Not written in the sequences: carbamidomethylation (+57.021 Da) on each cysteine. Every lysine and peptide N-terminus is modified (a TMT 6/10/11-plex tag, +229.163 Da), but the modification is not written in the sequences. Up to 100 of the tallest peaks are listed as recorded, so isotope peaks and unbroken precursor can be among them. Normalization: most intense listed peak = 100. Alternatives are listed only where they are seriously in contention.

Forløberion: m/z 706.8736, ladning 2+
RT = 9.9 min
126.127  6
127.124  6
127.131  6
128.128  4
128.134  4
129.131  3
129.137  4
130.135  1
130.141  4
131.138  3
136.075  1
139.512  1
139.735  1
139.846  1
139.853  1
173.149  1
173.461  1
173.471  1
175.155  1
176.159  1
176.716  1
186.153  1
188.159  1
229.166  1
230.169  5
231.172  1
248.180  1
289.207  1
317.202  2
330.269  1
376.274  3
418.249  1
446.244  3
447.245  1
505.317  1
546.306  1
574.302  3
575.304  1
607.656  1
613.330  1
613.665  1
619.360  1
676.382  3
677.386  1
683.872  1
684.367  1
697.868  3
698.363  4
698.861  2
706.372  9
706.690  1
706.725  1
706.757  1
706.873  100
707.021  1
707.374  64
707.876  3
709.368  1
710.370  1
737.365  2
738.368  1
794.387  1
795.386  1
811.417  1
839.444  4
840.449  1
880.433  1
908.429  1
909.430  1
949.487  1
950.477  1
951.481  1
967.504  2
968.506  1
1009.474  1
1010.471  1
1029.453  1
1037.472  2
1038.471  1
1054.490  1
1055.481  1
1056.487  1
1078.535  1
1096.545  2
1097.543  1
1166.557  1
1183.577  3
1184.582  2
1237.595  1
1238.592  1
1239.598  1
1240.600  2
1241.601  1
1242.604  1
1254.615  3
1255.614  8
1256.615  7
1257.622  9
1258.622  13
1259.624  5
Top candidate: SEQYGNEK (0.99)
Modifications: only the fixed ones; Formula: C55[13C]8H99N13[15N]2O21; Calculated monoisotopic mass: 1411.7349 Da; Protein: Putative oxysterol binding protein (CTHT_0010330, G0S0K4); Residues: 98-105; Precursor neutral mass: 1411.733 Da; Order not shown by the fragments: none
Peak assignments: 706.873 = prec++ | 707.374 = prec++ isotope | 126.127 = tag reporter | 127.131 = tag reporter | 127.124 = tag reporter | 230.169 = intact tag | 698.363 = prec-NH3++ | 128.134 = tag reporter | 129.137 = tag reporter | 130.141 = tag reporter | 128.128 = tag reporter | 839.444 = y5 | 676.382 = y4 | 574.302 = b3 | 131.138 = tag reporter | 697.868 = prec-H2O++ | 446.244 = b2 | 376.274 = y1 | 707.876 = prec++ 2nd isotope | 129.131 = tag reporter | 1037.472 = b7 | 698.861 = prec-NH3++ isotope | 967.504 = y6 | 737.365 = b4 | 317.202 = b1 | 1096.545 = y7 | 908.429 = b6 | 505.317 = y2 | 1038.471 = b7 isotope | 840.449 = y5 isotope | 794.387 = b5 | 619.360 = y3 | 709.368 = a4 | 950.477 = y6-NH3 | 968.506 = y6 isotope | 418.249 = a2 | 546.306 = a3 | 1097.543 = y7 isotope | 1009.474 = a7 | 677.386 = y4 isotope | 289.207 = a1 | 575.304 = b3 isotope | 738.368 = b4 isotope | 909.430 = b6 isotope | 880.433 = a6 | 231.172 = intact tag isotope | 710.370 = a4 isotope | 1078.535 = y7-H2O | 1010.471 = a7 isotope | 949.487 = y6-H2O | 795.386 = b5 isotope | 136.075 = Y immonium | 130.135 = tag reporter | 447.245 = b2 isotope | 951.481 = y6-NH3 isotope

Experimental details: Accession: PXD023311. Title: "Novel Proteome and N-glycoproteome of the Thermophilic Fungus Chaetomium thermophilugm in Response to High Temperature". Derived from Thermochaetoides thermophila. The digestion used trypsin. Data were collected with HCD fragmentation on Q Exactive Plus.